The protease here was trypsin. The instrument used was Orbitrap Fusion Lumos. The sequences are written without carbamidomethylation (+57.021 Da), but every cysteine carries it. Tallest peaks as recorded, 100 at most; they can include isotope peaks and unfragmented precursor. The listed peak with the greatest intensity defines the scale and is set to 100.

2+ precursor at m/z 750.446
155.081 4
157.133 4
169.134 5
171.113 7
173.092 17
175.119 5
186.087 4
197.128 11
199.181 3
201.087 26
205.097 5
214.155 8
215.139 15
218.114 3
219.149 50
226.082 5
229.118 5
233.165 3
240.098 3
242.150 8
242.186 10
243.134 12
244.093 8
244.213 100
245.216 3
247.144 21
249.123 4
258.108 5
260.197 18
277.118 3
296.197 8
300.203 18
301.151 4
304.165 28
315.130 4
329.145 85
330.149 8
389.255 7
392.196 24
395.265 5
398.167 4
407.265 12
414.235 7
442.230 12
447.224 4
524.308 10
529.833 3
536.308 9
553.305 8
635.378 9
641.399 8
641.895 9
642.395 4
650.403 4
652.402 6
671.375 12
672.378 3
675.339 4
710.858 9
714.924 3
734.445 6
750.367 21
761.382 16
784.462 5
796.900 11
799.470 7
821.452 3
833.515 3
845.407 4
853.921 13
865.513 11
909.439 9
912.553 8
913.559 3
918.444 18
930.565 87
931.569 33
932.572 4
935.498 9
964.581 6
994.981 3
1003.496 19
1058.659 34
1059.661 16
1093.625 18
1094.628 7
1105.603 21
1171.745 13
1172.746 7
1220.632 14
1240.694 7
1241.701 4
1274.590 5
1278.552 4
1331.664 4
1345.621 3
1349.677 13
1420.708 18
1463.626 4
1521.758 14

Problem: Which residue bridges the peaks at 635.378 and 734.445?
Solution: The spacing of 99.067 matches valine (V), whose residue mass is 99.068.

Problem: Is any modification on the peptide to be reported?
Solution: No.

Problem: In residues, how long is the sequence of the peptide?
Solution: The peptide is 13 residues long.

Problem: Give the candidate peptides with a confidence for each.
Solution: AEQIKPVVVEFLK
Probability correct: 99%

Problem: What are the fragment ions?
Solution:
y2 +LK	260.20
y3 +F	407.27
y4 +E	536.31
y5 +V	635.38
y6 +V	734.45
y7 +V	833.52
y8 +P	930.57
y9 +K	1058.66
y9++	529.83
y10 +I	1171.75
y11++ +Q	650.40
y12++ +E	714.92
b2 +AE	201.09
b3 +Q	329.15
b4 +I	442.23
b8	865.51
b9 +V	964.58
b10 +E	1093.63
b11 +F	1240.69
y2-H2O	242.19
y3-H2O	389.26
y8-H2O	912.55
y11-H2O++	641.40
y11-NH3++	641.90
a2	173.09
a3	301.15
a4	414.24
internal-PVV	296.20
internal-PVVV	395.27
internal-PVVVE	524.31
internal-PVVVEF	671.38
b3 M+1	330.15
y11-NH3++ M+1	642.40
internal-PVVVEF M+1	672.38
y8-H2O M+1	913.56
y8 M+1	931.57
y8 M+2	932.57
y9 M+1	1059.66
b10 M+1	1094.63
y10 M+1	1172.75
b11 M+1	1241.70

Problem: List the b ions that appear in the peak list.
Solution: b2, b3, b4, b8, b9, b10 and b11.

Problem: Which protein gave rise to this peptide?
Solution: MIT domain protein (EHI_093860, C4LYH7), residues 431 to 443.